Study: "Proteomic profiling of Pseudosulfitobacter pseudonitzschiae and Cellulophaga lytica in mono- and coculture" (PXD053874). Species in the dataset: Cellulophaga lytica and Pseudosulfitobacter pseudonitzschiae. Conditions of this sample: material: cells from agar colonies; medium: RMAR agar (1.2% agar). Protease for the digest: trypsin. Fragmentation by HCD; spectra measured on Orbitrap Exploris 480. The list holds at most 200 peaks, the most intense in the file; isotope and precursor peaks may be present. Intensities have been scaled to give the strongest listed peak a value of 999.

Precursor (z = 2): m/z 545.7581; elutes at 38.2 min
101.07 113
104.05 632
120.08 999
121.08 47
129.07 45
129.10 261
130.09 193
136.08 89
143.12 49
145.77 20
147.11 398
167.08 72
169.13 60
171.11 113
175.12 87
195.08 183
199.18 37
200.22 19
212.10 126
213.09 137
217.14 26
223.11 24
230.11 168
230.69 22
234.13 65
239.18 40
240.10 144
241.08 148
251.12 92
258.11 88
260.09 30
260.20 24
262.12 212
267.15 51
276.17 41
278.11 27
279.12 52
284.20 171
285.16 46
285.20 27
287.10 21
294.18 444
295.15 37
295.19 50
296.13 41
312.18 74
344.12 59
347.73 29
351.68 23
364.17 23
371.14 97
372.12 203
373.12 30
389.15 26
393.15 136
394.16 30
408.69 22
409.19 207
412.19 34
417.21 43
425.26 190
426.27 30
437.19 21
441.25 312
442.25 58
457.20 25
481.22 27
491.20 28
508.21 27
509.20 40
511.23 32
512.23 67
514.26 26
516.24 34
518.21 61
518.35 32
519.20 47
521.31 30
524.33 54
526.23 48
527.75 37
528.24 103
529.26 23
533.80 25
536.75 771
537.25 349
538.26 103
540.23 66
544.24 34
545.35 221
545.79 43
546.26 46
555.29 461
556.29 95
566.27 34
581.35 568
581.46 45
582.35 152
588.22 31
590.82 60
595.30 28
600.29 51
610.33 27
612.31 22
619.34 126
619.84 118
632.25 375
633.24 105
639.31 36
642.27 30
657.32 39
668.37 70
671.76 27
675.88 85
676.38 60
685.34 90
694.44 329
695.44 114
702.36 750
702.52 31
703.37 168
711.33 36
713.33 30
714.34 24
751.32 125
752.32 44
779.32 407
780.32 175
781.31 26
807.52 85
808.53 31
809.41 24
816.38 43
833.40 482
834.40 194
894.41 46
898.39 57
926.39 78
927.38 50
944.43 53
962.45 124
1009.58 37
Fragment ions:
a1+	101.07
immonium M	104.05
immonium F	120.08
immonium F iso1	121.08
y1-H2O+	129.10
y1-NH3+	130.09
y1+	147.11
a2+	230.11
internal FN-CO	234.13
b2-H2O+	240.10
b2-NH3+	241.08
internal MF-CO	251.12
b2+	258.11
internal FN	262.12
internal FF-CO	267.15
y2-H2O+	276.17
internal MF	279.12
y2+	294.18
internal FF	295.15
y2+ iso1	295.19
y5++	351.68
b3-H2O+	371.14
b3-NH3+	372.12
b3-NH3+ iso1	373.12
b3+	389.15
y6-NH3++	408.69
internal FNF	409.19
y6++	417.21
y3+	441.25
y3+ iso1	442.25
b4-H2O+	518.21
p-H2O++	536.75
p-H2O++ iso1	537.25
y4-NH3+	538.26
internal MFNF	540.23
y4+	555.29
b5-H2O+	632.25
y5-NH3+	685.34
y5+	702.36
y5+ iso1	703.37
b6-H2O+	779.32
b6-H2O+ iso1	780.32
y6-NH3+	816.38
y6+	833.40
y6+ iso1	834.40
b7-H2O+	926.39
b7-NH3+	927.38
y7-H2O+	944.43
y7+	962.45
Putative peptide: QEMFNFFK
How sure: 99%
Molecular formula: C52H71N11O13S
Monoisotopic mass: 1089.4954 Da
Precursor error: +5.8 ppm
Intensity explained: 62%
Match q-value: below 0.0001
Protein match: Putative transcriptional regulatory protein NadR (Celly_1010, F0RE77)
Location: 146-153
Neutral mass: 1089.502 Da
Order taken from the database: none
Likely also present: LGILGGGGDSLIGVLHR (3+, m/z 545.32): b2+ 171.11, y1+ 175.12, b3+ 284.20, y2+ 312.18, y3+ 425.26, y4+ 524.33, y5+ 581.35, y6+ 694.44, y7+ 807.52, y9+ 1009.58